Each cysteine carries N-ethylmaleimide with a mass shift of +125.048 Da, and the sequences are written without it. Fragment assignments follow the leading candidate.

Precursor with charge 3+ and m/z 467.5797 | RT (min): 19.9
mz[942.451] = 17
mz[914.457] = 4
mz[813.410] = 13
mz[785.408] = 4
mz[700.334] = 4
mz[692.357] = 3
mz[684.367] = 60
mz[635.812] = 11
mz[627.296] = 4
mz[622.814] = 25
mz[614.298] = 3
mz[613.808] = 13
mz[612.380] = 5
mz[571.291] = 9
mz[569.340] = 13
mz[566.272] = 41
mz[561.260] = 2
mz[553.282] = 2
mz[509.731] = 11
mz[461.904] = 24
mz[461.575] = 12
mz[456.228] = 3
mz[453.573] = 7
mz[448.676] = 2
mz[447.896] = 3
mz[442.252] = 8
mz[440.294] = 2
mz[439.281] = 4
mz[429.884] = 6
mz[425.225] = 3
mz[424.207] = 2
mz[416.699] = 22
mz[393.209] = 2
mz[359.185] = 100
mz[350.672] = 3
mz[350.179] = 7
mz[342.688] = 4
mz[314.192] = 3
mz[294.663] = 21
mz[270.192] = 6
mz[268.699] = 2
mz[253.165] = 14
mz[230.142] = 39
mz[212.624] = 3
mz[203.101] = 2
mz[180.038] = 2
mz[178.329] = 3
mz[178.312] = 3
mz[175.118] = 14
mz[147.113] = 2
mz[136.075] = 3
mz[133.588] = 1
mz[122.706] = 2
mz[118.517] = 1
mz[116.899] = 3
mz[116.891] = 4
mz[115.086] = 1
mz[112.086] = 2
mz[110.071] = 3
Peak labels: y5^2 (359.185) | b6 (684.367) | y9^2 (566.272) | y3^2 (230.142) | parent-NH3^3 (461.904) | y6^2 (416.699) | y4^2 (294.663) | b8 (942.451) | b2-NH3 (253.165) | y1 (175.118) | b10^2 (613.808) | b5 (569.340) | b7 (813.410) | parent-H2O^3 (461.575) | y10-NH3^2 (635.812) | y8^2 (509.731) | y4-NH3 (571.291) | y3-NH3 (442.252) | y5-H2O^2 (350.179) | b2 (270.192) | y10^3 (429.884) | a8 (914.457) | y5-NH3 (700.334) | b6^2 (342.688) | y2-NH3 (314.192) | y5-NH3^2 (350.672) | b4 (440.294) | immonium R-NH3 (112.086)
First choice: IRLGEDEEQRR
Confidence: 99%
Also possible: nothing close
Modifications: none | Chemical formula: C56H97N21O21 | Error: +0.3 ppm | Bonds covered: 9 of 10 | Measured neutral mass: 1399.717 Da

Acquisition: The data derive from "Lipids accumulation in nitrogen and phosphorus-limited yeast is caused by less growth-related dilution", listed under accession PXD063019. The study covers Yarrowia lipolytica and Rhodotorula toruloides. Sample conditions: strain: IFO0880; material: cells; method: label-free data-dependent acquisition, Orbitrap Fusion Lumos. The protease here was trypsin. These are HCD spectra.